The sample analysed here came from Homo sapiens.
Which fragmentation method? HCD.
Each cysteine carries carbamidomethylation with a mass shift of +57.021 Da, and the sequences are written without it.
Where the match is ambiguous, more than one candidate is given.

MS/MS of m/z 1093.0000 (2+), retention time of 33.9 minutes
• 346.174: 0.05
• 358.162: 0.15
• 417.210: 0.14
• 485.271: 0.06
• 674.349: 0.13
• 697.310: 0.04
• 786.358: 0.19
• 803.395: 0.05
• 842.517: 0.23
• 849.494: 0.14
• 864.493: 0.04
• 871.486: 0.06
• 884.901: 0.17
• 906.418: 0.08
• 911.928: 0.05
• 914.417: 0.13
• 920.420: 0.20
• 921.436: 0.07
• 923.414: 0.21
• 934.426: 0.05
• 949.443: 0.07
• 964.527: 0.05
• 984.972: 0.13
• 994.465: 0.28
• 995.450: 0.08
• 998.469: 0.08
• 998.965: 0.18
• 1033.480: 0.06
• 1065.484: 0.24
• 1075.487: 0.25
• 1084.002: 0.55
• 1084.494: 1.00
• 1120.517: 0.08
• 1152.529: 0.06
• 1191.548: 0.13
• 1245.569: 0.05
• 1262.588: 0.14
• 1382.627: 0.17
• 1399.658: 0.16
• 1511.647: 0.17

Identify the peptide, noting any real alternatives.
#1 ELDVEEAHAASTEEKEAGVGN (confidence 99%)

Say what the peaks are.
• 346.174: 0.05 y4+
• 358.162: 0.15 b3+
• 417.210: 0.14 y5+
• 485.271: 0.06 ?
• 674.349: 0.13 y7+
• 697.310: 0.04 b6-H2O+
• 786.358: 0.19 b7+
• 803.395: 0.05 y8+
• 842.517: 0.23 ?
• 849.494: 0.14 ?
• 864.493: 0.04 ?
• 871.486: 0.06 ?
• 884.901: 0.17 b16++
• 906.418: 0.08 ?
• 911.928: 0.05 ?
• 914.417: 0.13 y18++
• 920.420: 0.20 b17++
• 921.436: 0.07 ?
• 923.414: 0.21 b8+
• 934.426: 0.05 ?
• 949.443: 0.07 ?
• 964.527: 0.05 ?
• 984.972: 0.13 ?
• 994.465: 0.28 b9+
• 995.450: 0.08 ?
• 998.469: 0.08 b19++
• 998.965: 0.18 ?
• 1033.480: 0.06 y10+
• 1065.484: 0.24 b10+
• 1075.487: 0.25 ?
• 1084.002: 0.55 prec-H2O++
• 1084.494: 1.00 prec-NH3++
• 1120.517: 0.08 y11+
• 1152.529: 0.06 b11+
• 1191.548: 0.13 y12+
• 1245.569: 0.05 y13-NH3+
• 1262.588: 0.14 y13+
• 1382.627: 0.17 b13+
• 1399.658: 0.16 y14+
• 1511.647: 0.17 b14+